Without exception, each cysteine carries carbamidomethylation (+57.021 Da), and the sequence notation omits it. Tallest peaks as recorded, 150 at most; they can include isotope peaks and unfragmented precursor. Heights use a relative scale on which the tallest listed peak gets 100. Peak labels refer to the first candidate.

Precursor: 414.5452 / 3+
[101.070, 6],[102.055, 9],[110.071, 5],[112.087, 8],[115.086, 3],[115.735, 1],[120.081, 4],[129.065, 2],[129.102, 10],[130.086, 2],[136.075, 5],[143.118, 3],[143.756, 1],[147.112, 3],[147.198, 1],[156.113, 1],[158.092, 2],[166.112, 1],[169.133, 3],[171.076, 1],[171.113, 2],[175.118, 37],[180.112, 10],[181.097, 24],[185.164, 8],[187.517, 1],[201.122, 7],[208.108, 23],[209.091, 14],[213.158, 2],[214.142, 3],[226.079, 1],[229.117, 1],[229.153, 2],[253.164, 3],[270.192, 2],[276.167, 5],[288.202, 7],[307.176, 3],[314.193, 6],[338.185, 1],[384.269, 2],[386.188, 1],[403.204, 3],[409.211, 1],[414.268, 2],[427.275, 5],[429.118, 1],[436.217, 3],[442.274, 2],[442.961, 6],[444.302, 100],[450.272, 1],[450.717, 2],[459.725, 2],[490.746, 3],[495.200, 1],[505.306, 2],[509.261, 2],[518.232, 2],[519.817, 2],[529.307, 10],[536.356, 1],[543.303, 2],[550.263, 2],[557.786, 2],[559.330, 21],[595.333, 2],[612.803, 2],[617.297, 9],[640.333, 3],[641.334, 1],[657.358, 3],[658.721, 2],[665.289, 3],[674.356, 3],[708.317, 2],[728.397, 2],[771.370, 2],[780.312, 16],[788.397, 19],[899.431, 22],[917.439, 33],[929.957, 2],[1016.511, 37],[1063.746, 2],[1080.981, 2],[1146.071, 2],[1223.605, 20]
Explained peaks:
| m/z | ion |
|---|---|
| 101.070 | a1 |
| 102.055 | imm(E) |
| 112.087 | imm(R-NH3) |
| 158.092 | y1-NH3 |
| 166.112 | y2++ |
| 175.118 | y1 |
| 201.122 | internal VE-CO |
| 208.108 | b2-H2O |
| 209.091 | b2-NH3 |
| 214.142 | y3-NH3++ |
| 229.117 | internal VE |
| 270.192 | internal LR |
| 307.176 | b3-H2O |
| 314.193 | y2-NH3 |
| 386.188 | y6-NH3++ |
| 427.275 | y3-NH3 |
| 436.217 | b4-H2O |
| 444.302 | y3 |
| 550.263 | b5-H2O |
| 559.330 | y4 |
| 665.289 | b6-H2O |
| 674.356 | y5 |
| 771.370 | y6-NH3 |
| 780.312 | b7-H2O |
| 788.397 | y6 |
| 899.431 | y7-H2O |
| 917.439 | y7 |
| 1016.511 | y8 |
Proposed peptide: QPVENDDLRR - 99%
Modified residues: none | Chemical formula: C50H84N18O19 | Monoisotopic mass: 1240.6160 Da | Precursor error: -1.8 ppm | Bonds covered: 8 of 9 | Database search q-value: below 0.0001 | Protein match: Putative K(+)-stimulated pyrophosphate-energized sodium pump (hppA, A0AA87NN75) | Position in protein: 34-43

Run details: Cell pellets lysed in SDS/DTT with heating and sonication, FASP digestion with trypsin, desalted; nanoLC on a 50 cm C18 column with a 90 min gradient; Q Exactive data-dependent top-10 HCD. Sample details: material: cell pellet. The enzyme used for digestion was trypsin. MS instrument: Q Exactive.